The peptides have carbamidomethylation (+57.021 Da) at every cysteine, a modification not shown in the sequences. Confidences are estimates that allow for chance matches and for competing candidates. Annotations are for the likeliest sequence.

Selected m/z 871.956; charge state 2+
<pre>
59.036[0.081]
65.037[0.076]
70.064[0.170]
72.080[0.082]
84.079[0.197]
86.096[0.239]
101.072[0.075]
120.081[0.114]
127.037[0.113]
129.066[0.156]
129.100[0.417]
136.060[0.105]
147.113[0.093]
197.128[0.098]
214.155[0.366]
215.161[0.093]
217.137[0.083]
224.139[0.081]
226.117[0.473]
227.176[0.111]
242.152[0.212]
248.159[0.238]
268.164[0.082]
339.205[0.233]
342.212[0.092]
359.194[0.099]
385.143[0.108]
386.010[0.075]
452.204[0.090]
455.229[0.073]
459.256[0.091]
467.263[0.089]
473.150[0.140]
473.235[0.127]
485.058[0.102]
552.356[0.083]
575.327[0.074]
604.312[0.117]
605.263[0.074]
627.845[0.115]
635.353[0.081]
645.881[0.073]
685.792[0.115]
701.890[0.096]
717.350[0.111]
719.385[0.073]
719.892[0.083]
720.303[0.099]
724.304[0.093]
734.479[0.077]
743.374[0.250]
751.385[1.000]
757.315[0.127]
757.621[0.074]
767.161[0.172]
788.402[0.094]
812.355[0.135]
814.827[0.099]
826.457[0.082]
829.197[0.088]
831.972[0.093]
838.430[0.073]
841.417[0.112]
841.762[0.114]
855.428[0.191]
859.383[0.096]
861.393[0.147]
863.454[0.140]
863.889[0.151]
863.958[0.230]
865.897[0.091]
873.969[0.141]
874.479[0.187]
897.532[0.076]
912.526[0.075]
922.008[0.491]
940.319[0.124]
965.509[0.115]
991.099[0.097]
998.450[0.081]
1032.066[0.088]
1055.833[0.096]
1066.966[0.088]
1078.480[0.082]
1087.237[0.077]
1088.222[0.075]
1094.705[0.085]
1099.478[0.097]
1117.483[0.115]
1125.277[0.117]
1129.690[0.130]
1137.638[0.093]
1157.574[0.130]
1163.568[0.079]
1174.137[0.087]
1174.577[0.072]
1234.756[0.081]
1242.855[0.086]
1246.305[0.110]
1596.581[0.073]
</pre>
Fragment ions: 147.113: y1 +K | 248.159: y2 +T | 1163.568: y10 | 751.385: y13^2 +PQI | 242.152: b2 +QI | 339.205: b3 +P | 467.263: b4 +Q | 359.194: y3-H2O | 719.385: y13-CH4SO^2 | 224.139: b2-H2O | 101.072: a1 | 214.155: a2 | 863.454: precursor-NH3^2 | 70.064: Imm-P | 86.096: Imm-L/I | 719.892: y13-CH4SO^2+i | 863.958: precursor-NH3^2+i
Peptide call: QIPQIQGNM[+15.9949]INLETK
Confidence in the match: 90%
Intensity explained: 26%
Cleavages seen: 6 of 14
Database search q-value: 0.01
Source protein: Solute carrier family 15 member 2 (SLC15A2, A0A4X1TBF2)
Position in protein: 722-736
Species: Sus scrofa
Neutral mass: 1741.897 Da
Stretches of unproven order: Q1-I2, Q6-E13

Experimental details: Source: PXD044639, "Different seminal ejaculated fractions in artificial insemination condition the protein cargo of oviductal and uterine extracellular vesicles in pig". Biological source: Sus scrofa domesticus. Recorded for this sample: strain: Large White x Landrace crossbred sows; time: day 6 after onset of estrus or insemination; method: Agilent 6550 Q-TOF, reversed-phase C18, positive ESI, auto MS/MS. The protease used was trypsin. Precursor fragmentation: CID.